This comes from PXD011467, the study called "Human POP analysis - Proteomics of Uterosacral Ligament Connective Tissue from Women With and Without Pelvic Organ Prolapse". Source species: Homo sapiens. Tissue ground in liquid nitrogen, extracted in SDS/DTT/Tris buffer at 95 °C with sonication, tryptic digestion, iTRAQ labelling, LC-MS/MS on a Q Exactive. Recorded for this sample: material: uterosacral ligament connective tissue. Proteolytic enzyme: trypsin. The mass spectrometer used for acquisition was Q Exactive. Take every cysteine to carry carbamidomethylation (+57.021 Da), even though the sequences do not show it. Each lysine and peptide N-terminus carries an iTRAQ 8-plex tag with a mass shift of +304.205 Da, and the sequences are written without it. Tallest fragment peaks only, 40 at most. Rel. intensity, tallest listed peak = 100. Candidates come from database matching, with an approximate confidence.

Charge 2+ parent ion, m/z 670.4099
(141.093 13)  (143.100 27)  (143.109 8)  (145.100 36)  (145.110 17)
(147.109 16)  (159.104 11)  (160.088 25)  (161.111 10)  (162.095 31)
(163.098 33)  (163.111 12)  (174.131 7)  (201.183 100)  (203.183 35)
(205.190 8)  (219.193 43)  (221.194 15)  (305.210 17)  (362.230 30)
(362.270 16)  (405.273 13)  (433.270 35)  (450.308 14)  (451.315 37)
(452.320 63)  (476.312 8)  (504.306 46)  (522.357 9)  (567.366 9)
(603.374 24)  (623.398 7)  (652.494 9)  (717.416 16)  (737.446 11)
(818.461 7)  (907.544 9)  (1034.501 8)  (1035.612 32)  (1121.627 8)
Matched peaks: 504.306 b3, 451.315 y1, 433.270 b2, 362.230 b1, 603.374 b4, 305.210 whole tag, 717.416 b5, 405.273 a2, 737.446 y4, 522.357 y2, 907.544 y6, 476.312 a3, 818.461 b6, 623.398 y3
Rank 1: GAAVNTAK - 99%
Modifications: only the fixed ones
Theoretical neutral mass: 1338.8081 Da
Precursor mass error: -2.1 ppm
Share of listed intensity explained: 31%
Cleavages seen: 7 of 7
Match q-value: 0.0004
Peptide ends: one end was not made by the enzyme